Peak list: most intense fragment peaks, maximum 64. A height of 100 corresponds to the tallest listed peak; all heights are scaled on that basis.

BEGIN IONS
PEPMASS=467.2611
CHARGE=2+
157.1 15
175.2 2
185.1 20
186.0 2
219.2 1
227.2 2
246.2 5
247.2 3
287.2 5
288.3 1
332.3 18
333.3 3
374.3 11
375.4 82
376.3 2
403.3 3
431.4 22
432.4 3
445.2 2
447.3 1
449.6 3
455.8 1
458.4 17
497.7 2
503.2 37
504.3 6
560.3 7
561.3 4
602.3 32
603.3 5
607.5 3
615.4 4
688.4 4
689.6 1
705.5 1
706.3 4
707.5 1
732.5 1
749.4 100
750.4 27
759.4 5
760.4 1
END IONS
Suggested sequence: AIFVEQAR, probability 99%
PTMs: none
Molecular formula: C42H68N12O12
Calculated mass: 932.5080 Da
Share of listed intensity explained: 90%
Bond coverage: 6 of 7
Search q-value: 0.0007
Measured neutral mass: 932.508 Da
Matched peaks: 175.2 is y1, 246.2 is y2, 374.3 is y3, 503.2 is y4, 602.3 is y5, 749.4 is y6, 375.4 is y6++, 185.1 is b2, 332.3 is b3, 431.4 is b4, 560.3 is b5, 688.4 is b6, 759.4 is b7, 403.3 is a4, 157.1 is y1-H2O or a2, 458.4 is parent-H2O++, 432.4 is b4 isotope, 504.3 is y4 isotope, 603.3 is y5 isotope, 689.6 is b6 isotope, 750.4 is y6 isotope, 760.4 is b7 isotope

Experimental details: The study's record names Bathymodiolus thermophilus and Bathymodiolus azoricus. The sample: material: gill tissue. Digested with trypsin. MS2 resolution: low (0.5 m/z tolerance).